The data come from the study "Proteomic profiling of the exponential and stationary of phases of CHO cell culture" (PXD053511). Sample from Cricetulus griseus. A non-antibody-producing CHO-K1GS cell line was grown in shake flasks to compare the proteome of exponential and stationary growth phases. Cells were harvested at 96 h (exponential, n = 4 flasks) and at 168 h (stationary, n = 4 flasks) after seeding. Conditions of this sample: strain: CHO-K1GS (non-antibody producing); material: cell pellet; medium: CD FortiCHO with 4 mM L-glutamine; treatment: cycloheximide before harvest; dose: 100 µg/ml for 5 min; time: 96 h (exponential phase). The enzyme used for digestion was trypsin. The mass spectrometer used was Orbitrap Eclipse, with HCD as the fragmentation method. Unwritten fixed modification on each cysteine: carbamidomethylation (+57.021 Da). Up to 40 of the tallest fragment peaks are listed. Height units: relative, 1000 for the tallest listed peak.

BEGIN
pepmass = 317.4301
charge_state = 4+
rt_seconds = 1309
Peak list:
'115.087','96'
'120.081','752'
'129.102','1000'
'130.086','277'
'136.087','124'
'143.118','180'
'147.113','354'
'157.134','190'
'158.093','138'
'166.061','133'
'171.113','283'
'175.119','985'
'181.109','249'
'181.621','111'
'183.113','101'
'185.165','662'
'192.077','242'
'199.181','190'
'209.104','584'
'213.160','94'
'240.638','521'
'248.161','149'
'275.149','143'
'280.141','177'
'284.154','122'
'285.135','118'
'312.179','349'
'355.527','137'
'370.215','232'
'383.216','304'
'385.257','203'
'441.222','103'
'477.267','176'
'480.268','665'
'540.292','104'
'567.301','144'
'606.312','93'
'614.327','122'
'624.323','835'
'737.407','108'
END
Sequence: LAHALFHTQTK
Confidence: 90%
Modified residues: none; Elemental formula: C58H91N17O15; Bond coverage: 4 of 10; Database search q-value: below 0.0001
Labelled peaks: 129.102 -> y1-18 | 120.081 -> imm F | 147.113 -> y1 | 130.086 -> y1-17 | 157.134 -> a2 | 477.267 -> y4 | 248.161 -> y2 | 614.327 -> y5
Likely interfering peptide: VILGSPAHR/3 at m/z 317.19, with 175.119 -> y1 | 213.160 -> b2 | 312.179 -> y2 | 383.216 -> y3 | 480.268 -> y4 | 567.301 -> y5 | 624.323 -> y6 | 737.407 -> y7